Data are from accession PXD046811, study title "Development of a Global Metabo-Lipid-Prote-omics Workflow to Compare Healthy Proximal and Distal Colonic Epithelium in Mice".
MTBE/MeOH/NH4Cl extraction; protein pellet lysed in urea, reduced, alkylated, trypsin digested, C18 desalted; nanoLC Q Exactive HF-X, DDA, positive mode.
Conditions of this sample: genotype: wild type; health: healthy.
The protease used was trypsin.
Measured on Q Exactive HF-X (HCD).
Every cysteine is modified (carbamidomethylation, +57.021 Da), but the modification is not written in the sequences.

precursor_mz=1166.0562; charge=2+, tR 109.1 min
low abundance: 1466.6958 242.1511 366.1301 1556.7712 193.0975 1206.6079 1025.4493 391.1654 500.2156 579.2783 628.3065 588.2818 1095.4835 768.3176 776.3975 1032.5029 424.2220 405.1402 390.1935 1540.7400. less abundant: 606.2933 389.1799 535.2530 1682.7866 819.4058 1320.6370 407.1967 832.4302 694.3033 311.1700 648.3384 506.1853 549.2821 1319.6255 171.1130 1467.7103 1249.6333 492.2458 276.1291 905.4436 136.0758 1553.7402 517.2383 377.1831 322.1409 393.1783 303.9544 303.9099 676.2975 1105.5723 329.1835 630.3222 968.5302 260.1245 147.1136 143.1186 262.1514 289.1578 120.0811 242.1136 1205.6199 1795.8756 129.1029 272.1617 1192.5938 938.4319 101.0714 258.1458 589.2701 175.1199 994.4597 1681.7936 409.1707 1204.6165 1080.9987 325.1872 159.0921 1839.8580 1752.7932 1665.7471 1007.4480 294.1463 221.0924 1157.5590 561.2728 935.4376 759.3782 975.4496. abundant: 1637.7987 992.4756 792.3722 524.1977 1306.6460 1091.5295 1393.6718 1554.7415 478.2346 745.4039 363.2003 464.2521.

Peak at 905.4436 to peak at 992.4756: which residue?
It works out to 87.0320, which fits serine (S) (residue mass 87.0320).

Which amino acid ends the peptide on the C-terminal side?
K, lysine.

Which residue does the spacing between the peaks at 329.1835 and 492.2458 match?
A gap of 163.0623 fits tyrosine (Y), residue mass 163.0633.

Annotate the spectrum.
* 101.0714 = immonium Q
* 120.0811 = immonium F
* 129.1029 = y_1-18
* 136.0758 = immonium Y
* 143.1186 = a_2
* 147.1136 = y_1
* 159.0921 = immonium W
* 171.1130 = b_2
* 193.0975 = internal-GY-28
* 221.0924 = internal-GY
* 258.1458 = y_2-18
* 272.1617 = b_3
* 311.1700 = b_4-18
* 322.1409 = internal-TGY
* 329.1835 = b_4
* 366.1301 = internal-YSD
* 389.1799 = y_3-18
* 407.1967 = y_3
* 409.1707 = internal-TGYS
* 464.2521 = a_5
* 478.2346 = y_4
* 492.2458 = b_5
* 561.2728 = b_6-18
* 579.2783 = b_6
* 588.2818 = y_5-18
* 589.2701 = y_5-17
* 606.2933 = y_5
* 676.2975 = b_7-18
* 694.3033 = b_7
* 792.3722 = y_6
* 819.4058 = y_15^2
* 905.4436 = y_7
* 938.4319 = b_9
* 975.4496 = y_8-17
* 992.4756 = y_8
* 1007.4480 = b_10-18
* 1025.4493 = b_10
* 1080.9987 = y_20^2
* 1105.5723 = y_9
* 1192.5938 = y_10
* 1249.6333 = y_11
* 1306.6460 = y_12
* 1393.6718 = y_13
* 1540.7400 = y_14
* 1637.7987 = y_15
* 1839.8580 = y_17

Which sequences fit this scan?
AVTGYSDPFSGGSLSLWQAMEK (confidence 0.99)

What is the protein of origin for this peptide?
Epiplakin (Eppk1, Q8R0W0), residues 1331 to 1352.

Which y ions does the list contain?
y1, y3, y4, y5, y6, y7, y8, y9, y10, y11, y12, y13, y14, y15, y17 and y20.